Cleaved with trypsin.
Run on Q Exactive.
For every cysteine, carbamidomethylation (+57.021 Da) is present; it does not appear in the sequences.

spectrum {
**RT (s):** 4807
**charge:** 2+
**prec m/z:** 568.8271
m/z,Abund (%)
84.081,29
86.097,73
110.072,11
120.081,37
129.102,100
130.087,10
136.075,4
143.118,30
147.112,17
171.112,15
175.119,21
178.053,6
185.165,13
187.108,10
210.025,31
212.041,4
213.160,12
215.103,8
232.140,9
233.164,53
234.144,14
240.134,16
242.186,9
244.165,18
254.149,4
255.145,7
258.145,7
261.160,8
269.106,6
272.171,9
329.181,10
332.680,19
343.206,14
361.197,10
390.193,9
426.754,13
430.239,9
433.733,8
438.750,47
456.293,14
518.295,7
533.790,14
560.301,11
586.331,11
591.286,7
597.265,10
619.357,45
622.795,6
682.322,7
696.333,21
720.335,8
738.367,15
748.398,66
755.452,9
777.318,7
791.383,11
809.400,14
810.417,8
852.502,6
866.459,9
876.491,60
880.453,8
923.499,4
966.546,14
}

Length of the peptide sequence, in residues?
The peptide has 9 residues.

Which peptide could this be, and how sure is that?
FIKEYLAPR, probability 0.99

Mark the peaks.
84.08 Imm-K-NH3, 86.10 Imm-L/I, 120.08 Imm-F, 136.08 Imm-Y, 175.12 y1, 233.16 a2, 240.13 int KE-H2O, 242.19 int IK, 255.15 y2-NH3, 258.15 int KE, 261.16 b2, 272.17 y2, 343.21 y3, 430.24 y7-NH3 2+, 438.75 y7 2+, 456.29 y4, 518.30 b4, 619.36 y5, 748.40 y6, 876.49 y7

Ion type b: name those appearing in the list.
b2 and b4.

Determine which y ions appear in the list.
y1, y2, y3, y4, y5, y6 and y7.

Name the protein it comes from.
PrkA AAA domain-containing protein (PA0588, Q9I5U9), residues 466 to 474.

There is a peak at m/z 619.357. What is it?
The peak at m/z 619.357 belongs to y5, i.e. the last 5 residues (YLAPR), charge 1+.